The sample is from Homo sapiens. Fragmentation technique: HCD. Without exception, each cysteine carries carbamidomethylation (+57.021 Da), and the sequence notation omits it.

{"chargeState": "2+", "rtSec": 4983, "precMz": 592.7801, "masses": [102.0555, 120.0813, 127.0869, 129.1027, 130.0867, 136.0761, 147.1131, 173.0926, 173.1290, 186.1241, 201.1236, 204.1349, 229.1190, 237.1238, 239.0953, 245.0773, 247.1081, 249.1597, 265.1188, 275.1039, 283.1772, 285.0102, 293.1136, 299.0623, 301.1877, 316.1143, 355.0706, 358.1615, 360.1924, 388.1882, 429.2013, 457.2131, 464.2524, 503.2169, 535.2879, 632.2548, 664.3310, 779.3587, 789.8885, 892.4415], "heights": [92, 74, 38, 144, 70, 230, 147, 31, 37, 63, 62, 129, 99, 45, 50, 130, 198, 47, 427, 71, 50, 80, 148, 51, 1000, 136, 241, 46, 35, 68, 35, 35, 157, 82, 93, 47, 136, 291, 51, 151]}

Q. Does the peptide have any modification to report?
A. No, there is none to report.

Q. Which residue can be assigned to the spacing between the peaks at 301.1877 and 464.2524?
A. Gap 163.0647: tyrosine (Y), residue mass 163.0633.

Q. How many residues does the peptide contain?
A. The peptide is 10 residues long.

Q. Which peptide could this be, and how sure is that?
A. EYLDEAYPGK, confident

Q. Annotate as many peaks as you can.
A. a1 at 102.0555 | y1-18 at 129.1027 | y1-17 at 130.0867 | immonium Y at 136.0761 | y1 at 147.1131 | y2-18 at 186.1241 | int. LD-28 at 201.1236 | y2 at 204.1349 | int. LD at 229.1190 | int. DE at 245.0773 | a2 at 265.1188 | b2-18 at 275.1039 | y3-18 at 283.1772 | b2 at 293.1136 | y3 at 301.1877 | int. DEA at 316.1143 | int. LDE at 358.1615 | b3-18 at 388.1882 | int. LDEA at 429.2013 | y4 at 464.2524 | b4-18 at 503.2169 | y5 at 535.2879 | b5-18 at 632.2548 | y6 at 664.3310 | y7 at 779.3587 | y8 at 892.4415

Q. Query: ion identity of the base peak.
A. m/z 301.1877, ion y3, the last 3 residues (PGK), charge 1+.

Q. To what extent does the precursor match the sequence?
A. Theoretical m/z 592.7771; mass error +5.0 ppm.

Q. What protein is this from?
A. Glutathione S-transferase omega-1 (GSTO1, P78417), residues 91 to 100.